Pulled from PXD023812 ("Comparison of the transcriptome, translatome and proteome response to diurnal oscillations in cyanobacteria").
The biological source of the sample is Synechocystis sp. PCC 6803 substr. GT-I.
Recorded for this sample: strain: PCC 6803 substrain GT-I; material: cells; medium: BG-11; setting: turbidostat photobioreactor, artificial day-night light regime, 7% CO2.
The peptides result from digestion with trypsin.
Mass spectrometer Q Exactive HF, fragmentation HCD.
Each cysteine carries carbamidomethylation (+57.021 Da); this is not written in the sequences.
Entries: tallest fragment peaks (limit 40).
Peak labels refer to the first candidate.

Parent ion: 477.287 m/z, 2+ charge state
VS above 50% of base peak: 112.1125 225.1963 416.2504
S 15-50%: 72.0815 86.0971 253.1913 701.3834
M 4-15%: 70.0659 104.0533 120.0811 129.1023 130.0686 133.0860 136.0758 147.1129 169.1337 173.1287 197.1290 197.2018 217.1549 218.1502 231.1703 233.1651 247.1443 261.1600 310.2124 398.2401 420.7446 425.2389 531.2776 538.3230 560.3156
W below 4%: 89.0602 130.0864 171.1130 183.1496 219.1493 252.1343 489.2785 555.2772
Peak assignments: y1 (147.11) | y2 (218.15) | y4 (416.25) | y5 (531.28) | y7 (701.38) | b2 (253.19) | b3 (310.21) | b5 (538.32) | y1-H2O (129.10) | y1-NH3 (130.09) | y4-H2O (398.24) | a1 (112.11) | a2 (225.20) | internal LG (171.11) | imm P (70.07) | imm L/I (86.10)
Call: [+26.0157]-LLGIDPTAK (medium)